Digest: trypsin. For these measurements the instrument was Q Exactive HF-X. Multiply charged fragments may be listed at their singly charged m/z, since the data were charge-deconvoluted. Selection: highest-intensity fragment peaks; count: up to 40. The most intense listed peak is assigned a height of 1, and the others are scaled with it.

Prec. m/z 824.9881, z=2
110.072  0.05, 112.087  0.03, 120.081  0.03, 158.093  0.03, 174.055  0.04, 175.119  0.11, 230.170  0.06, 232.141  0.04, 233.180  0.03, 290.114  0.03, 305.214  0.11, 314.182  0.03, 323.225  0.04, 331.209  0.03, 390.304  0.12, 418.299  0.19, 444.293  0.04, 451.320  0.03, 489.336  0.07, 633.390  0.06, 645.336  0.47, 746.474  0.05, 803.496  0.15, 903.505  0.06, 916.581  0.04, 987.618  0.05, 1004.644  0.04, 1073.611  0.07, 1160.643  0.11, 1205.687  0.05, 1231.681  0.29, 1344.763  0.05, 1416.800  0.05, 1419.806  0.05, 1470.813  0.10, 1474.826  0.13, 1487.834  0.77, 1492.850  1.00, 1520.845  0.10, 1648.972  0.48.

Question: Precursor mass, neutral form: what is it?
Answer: The calculation (m/z − 1.00728) × 2 returns 1647.962 Da.

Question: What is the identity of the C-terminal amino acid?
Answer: Arginine (R)

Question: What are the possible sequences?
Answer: (+304.21)-IASGLGLAW(+31.99)IVGR (0.90)

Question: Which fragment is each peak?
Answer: 175.119 (y(1)) | 232.141 (y(2)) | 331.209 (y(3)) | 444.293 (y(4)) | 903.505 (y(8)) | 1073.611 (y(10)) | 1160.643 (y(11)) | 1231.681 (y(12)) | 418.299 (b(1)) | 489.336 (b(2)) | 633.390 (b(4)) | 746.474 (b(5)) | 803.496 (b(6)) | 916.581 (b(7)) | 987.618 (b(8)) | 1205.687 (b(9)) | 158.093 (y(1)-NH3) | 314.182 (y(3)-NH3) | 645.336 (y(5)-NH3) | 390.304 (a(1)) | 1648.972 (precursor) | 112.087 (R-NH3 immonium) | 305.214 (intact tag)

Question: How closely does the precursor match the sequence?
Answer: The calculated m/z equals 824.9889; accordingly, the error equals -1.0 ppm.

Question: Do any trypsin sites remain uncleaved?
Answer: No.